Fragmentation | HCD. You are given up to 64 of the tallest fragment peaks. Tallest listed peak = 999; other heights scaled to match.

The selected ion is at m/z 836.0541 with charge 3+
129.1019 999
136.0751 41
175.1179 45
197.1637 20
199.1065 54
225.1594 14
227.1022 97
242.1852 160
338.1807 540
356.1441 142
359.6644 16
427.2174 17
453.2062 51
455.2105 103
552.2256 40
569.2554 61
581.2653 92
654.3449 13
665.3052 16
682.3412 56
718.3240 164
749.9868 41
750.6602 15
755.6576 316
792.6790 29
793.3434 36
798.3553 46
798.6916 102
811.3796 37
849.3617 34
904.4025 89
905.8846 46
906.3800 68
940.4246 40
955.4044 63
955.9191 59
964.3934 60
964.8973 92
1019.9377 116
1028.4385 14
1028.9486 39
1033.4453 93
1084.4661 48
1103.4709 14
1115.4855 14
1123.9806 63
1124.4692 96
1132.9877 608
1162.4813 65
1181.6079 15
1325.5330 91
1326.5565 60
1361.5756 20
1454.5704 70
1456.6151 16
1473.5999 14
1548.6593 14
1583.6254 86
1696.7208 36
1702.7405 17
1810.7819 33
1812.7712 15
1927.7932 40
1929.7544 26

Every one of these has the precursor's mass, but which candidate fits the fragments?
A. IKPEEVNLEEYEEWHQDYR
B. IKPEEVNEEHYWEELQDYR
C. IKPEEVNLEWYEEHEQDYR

IKPEEVNLEEYEEWHQDYR, choice A.

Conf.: 0.99
Identified fragments: y1 (175.1179), y2 (338.1807), y3 (453.2062), y4 (581.2653), y5 (718.3240), y5++ (359.6644), y6 (904.4025), y7 (1033.4453), y8 (1162.4813), y9 (1325.5330), y10 (1454.5704), y11 (1583.6254), y12 (1696.7208), y13 (1810.7819), y13++ (905.8846), y14++ (955.4044), y15++ (1019.9377), y16++ (1084.4661), y17++ (1132.9877), y17+++ (755.6576), y18+++ (798.3553), b2 (242.1852), b10 (1181.6079), y17-H2O++ (1123.9806), y17-NH3++ (1124.4692), b2-NH3 (225.1594), PE-CO internal (199.1065), PE internal (227.1022), PEE internal (356.1441), PEEV internal (455.2105), PEEVN internal (569.2554), PEEVNL internal (682.3412), imm(Y) (136.0751), y18+++ M+1 (798.6916), y13++ M+1 (906.3800)